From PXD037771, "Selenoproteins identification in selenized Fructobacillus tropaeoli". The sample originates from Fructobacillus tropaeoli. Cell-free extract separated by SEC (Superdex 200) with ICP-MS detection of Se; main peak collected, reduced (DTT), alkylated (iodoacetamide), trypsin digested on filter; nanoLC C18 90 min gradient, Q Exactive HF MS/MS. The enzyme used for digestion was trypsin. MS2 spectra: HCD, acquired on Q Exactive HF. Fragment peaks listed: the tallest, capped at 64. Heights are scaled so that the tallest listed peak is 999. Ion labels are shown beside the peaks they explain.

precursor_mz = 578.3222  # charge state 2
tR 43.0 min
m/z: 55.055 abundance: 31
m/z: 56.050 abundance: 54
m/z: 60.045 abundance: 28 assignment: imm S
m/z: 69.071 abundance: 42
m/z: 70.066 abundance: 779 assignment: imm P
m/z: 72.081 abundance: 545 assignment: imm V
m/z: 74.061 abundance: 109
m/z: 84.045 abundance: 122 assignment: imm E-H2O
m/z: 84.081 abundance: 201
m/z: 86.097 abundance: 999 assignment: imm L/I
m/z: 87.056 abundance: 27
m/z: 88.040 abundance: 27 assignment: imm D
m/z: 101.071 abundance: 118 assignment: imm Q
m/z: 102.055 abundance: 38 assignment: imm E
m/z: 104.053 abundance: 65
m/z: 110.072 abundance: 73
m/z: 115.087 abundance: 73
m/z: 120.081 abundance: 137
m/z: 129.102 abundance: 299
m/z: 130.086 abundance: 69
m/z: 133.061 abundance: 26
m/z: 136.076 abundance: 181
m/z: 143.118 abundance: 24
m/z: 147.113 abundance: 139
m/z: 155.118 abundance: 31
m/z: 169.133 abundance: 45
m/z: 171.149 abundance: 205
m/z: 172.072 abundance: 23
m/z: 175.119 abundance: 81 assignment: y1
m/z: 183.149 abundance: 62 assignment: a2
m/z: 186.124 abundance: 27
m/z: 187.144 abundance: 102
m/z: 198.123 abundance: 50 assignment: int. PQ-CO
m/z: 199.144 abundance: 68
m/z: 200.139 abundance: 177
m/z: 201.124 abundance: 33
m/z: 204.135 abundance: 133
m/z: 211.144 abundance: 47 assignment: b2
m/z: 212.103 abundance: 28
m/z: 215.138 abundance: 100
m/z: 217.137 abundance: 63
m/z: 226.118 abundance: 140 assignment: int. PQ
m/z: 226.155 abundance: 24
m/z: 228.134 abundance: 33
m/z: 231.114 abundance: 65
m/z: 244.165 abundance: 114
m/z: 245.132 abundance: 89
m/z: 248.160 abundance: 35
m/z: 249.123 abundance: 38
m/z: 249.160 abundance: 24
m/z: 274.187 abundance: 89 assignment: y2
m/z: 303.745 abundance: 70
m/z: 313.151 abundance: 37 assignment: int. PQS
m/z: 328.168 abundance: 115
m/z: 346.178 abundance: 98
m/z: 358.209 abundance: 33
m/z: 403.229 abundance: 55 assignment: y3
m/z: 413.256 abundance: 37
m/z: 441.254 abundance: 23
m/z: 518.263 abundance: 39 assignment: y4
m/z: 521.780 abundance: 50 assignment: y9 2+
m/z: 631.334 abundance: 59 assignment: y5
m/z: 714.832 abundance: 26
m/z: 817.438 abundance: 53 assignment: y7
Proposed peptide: IPQSVIDEVR (prob. 99%)
Modifications: none
Chemical formula: C50H86N14O17
Theoretical neutral mass: 1154.6295 Da
Explained intensity: 50%
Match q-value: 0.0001
Protein: DNA primase (dnaG, A0A3F3H0P9)
Taxon: Fructobacillus tropaeoli
Measured neutral mass: 1154.630 Da